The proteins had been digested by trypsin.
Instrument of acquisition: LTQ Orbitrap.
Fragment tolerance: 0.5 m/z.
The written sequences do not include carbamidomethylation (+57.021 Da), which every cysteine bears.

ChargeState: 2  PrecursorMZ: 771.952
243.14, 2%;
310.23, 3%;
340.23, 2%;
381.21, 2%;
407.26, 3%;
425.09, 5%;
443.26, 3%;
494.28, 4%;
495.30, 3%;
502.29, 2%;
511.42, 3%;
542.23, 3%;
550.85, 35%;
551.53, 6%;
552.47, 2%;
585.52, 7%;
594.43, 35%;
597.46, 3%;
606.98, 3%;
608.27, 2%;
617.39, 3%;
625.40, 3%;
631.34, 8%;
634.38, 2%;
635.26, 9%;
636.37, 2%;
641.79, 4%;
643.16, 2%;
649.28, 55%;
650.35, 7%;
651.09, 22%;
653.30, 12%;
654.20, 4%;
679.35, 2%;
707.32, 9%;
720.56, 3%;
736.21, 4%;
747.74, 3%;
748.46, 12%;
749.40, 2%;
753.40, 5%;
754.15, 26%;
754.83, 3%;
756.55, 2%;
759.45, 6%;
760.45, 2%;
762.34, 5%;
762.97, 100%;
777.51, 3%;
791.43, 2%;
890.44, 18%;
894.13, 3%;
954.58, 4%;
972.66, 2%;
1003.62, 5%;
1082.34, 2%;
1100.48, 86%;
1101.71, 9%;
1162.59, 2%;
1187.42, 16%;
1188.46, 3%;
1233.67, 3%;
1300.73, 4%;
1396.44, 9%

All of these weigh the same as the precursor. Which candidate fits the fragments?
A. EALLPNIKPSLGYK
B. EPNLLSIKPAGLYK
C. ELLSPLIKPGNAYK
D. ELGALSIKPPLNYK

Option C. Matched b and y ions: 5 for A, 7 for B, 24 for C and 10 for D.

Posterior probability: 99%
Ion assignments:
b2: 243.14
y2: 310.23
y3: 381.21
b4-H2O: 425.09
b4: 443.26
y9²⁺: 502.29
y10²⁺: 550.85
y11²⁺: 594.43
a6: 625.40
y6-H2O: 631.34
b6-H2O: 635.26
b6-H2O M+1: 636.37
y6: 649.28
y6 M+1: 650.35
y12²⁺: 651.09
b6: 653.30
b6 M+1: 654.20
y13²⁺: 707.32
b7-H2O: 748.46
prec-H2O²⁺: 762.97
y7: 777.51
y8: 890.44
y9: 1003.62
y10: 1100.48
b11: 1162.59
y11: 1187.42
y11 M+1: 1188.46
b12: 1233.67
y12: 1300.73
b13: 1396.44